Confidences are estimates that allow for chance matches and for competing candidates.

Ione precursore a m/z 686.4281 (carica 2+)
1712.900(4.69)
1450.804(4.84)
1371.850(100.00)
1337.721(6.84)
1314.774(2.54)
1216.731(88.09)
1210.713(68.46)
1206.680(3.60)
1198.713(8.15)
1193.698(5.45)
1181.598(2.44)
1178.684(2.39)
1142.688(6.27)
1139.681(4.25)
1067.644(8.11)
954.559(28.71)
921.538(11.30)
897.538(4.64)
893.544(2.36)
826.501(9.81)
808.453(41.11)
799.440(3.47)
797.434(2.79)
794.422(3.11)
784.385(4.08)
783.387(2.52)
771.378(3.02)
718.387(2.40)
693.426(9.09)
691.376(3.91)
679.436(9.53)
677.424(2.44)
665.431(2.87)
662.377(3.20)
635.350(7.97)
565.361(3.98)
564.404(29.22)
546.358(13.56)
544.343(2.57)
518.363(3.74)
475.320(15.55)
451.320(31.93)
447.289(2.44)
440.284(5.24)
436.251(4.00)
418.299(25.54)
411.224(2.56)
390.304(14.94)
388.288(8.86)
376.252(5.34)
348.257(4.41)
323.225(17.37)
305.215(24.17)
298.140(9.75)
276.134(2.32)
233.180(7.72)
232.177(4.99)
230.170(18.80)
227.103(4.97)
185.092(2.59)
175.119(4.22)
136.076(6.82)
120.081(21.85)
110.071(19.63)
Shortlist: {"(+304.21)-IGAFDLK(+304.21)": "99%"}
Mods: a TMTpro tag on the N-terminus and a TMTpro tag on K7
Chemical formula: C52[13C]14H108N10[15N]4O16
Share of listed intensity explained: 51%
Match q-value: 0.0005
Interpreted peaks:
- 451.32: y1
- 564.40: y2
- 679.44: y3
- 826.50: y4
- 897.54: y5
- 954.56: y6
- 418.30: b1
- 475.32: b2
- 546.36: b3
- 693.43: b4
- 808.45: b5
- 921.54: b6
- 390.30: a1
- 518.36: a3
- 665.43: a4
- 893.54: a6
- 677.42: parent-H2O++
- 1371.85: parent
- 276.13: internal-GAF
- 120.08: F immonium
- 305.22: intact tag

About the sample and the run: Sample organism: Rattus norvegicus. The sample: material: hippocampus; time: young adult (8 weeks old at start); tmt mix: ethanol gavage and water gavage rats; fraction: 13. The proteins were cleaved with trypsin. Mass spectrometer used: Q Exactive HF.